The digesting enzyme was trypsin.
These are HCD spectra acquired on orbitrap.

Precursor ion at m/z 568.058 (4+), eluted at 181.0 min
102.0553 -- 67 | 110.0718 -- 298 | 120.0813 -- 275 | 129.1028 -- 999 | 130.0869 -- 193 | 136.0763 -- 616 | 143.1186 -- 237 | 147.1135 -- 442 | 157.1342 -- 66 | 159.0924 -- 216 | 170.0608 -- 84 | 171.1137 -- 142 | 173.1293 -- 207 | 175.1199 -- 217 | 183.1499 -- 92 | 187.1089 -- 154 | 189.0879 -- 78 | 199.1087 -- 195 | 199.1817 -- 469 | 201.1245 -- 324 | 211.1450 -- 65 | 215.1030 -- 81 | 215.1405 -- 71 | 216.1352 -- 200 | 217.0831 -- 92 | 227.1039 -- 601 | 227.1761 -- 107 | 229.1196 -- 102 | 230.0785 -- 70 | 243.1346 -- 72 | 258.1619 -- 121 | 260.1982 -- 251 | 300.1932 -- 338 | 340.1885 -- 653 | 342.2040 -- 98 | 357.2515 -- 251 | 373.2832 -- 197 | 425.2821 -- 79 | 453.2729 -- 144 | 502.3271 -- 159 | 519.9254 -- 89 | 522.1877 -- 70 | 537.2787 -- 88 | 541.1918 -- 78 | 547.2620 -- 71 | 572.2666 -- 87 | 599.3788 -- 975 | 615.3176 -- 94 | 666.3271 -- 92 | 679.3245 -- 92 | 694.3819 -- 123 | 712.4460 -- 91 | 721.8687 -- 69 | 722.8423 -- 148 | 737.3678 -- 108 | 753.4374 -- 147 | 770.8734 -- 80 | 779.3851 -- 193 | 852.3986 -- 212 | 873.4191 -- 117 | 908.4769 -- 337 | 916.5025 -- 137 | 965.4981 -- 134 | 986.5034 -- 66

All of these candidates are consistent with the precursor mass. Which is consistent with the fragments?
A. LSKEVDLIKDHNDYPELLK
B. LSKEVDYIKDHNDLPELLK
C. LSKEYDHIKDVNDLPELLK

LSKEYDHIKDVNDLPELLK, choice C. Totals of matched b and y ions: 7 for A, 10 for B and 13 for C.

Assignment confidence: 0.99
Fragment ions: 102.0553 (immonium E); 110.0718 (immonium H); 129.1028 (y1-H2O+); 130.0869 (y1-NH3+); 136.0763 (immonium Y); 147.1135 (y1+); 173.1293 (a2+); 201.1245 (b2+); 260.1982 (y2+); 300.1932 (y5++); 340.1885 (internal-LPE); 373.2832 (y3+); 453.2729 (internal-LPEL); 502.3271 (y4+); 519.9254 (b13+++); 599.3788 (y5+); 615.3176 (b10++); 721.8687 (b12++); 770.8734 (b13-NH3++); 779.3851 (b13++); 873.4191 (b7+); 986.5034 (b8+)